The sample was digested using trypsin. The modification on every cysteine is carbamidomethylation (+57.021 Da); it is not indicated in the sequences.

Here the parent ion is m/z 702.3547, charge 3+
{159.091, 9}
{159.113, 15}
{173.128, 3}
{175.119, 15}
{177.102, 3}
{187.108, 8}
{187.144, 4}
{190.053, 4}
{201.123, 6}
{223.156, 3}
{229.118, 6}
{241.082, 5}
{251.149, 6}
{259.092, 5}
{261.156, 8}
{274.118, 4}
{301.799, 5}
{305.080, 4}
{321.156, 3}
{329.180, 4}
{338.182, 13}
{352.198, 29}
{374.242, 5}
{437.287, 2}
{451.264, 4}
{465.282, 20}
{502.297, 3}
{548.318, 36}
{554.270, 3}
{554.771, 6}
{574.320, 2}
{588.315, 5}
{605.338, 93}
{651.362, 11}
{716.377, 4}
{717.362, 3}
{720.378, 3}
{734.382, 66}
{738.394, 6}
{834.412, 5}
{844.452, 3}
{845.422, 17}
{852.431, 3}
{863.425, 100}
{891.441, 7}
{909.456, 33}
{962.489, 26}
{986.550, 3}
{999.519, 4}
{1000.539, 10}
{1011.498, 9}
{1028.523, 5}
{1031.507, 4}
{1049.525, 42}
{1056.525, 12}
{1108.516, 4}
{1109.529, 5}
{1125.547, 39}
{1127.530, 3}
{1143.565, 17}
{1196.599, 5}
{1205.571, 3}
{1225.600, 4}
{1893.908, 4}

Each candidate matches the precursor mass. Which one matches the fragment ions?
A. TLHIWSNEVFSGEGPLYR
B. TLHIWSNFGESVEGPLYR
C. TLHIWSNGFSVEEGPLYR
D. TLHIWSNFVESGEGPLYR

Chosen: C (TLHIWSNGFSVEEGPLYR).

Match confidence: 99%
Annotation:
m/z 175.119: y1
m/z 338.182: y2
m/z 451.264: y3
m/z 548.318: y4
m/z 605.338: y5
m/z 734.382: y6
m/z 863.425: y7
m/z 962.489: y8
m/z 1049.525: y9
m/z 1196.599: y10
m/z 352.198: b3
m/z 465.282: b4
m/z 651.362: b5
m/z 738.394: b6
m/z 852.431: b7
m/z 909.456: b8
m/z 1056.525: b9
m/z 1143.565: b10
m/z 321.156: y2-NH3
m/z 588.315: y5-NH3
m/z 716.377: y6-H2O
m/z 717.362: y6-NH3
m/z 845.422: y7-H2O
m/z 1031.507: y9-H2O
m/z 720.378: b6-H2O
m/z 891.441: b8-H2O
m/z 1125.547: b10-H2O
m/z 1225.600: b11-NH3
m/z 187.144: a2
m/z 437.287: a4
m/z 1028.523: a9
m/z 159.113: internal-SV-CO
m/z 187.108: internal-SV
m/z 201.123: internal-VE-CO
m/z 223.156: internal-LH-CO
m/z 229.118: internal-VE
m/z 241.082: internal-EE-H2O
m/z 251.149: internal-LH
m/z 259.092: internal-EE
m/z 274.118: internal-WS
m/z 159.091: imm(W)